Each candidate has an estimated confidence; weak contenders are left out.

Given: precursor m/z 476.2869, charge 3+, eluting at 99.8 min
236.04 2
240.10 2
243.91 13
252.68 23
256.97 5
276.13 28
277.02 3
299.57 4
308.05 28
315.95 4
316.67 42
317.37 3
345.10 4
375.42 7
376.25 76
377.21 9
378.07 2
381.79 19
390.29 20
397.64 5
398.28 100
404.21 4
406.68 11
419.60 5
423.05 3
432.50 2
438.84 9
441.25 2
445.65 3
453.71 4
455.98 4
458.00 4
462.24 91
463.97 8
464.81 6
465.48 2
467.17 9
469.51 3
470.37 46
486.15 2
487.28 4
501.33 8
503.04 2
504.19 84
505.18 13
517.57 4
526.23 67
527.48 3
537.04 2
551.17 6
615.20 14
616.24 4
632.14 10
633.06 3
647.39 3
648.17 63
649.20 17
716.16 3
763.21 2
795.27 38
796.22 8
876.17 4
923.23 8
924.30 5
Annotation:
y1+	376.25
y2+	504.19
y2++	252.68
y3+	632.14
y3++	316.67
y4++	390.29
b3+	501.33
b4+	648.17
b5+	795.27
b5++	398.28
b6+	923.23
b6++	462.24
b7++	526.23
y2-H2O+	486.15
y3-NH3+	615.20
p-H2O+++	470.37
y1+ isotope	377.21
y2+ isotope	505.18
y3-NH3+ isotope	616.24
y3+ isotope	633.06
b4+ isotope	649.20
b5+ isotope	796.22
b6+ isotope	924.30
Best hit: (+229.16)-ALSFFQQK(+229.16) (99%)
Mass error: +0.2 ppm; Matched intensity: 76%; Cleavages seen: 5 of 7; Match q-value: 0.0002; Organism: Mus musculus; Observed mass: 1425.839 Da

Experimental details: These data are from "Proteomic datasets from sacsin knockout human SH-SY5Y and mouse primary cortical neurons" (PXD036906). The sample was prepared from Mus musculus. The protein sample was treated with trypsin for digestion. Fragmentation was carried out by CID. Fragments were measured at unit resolution, so match them within 0.5 m/z.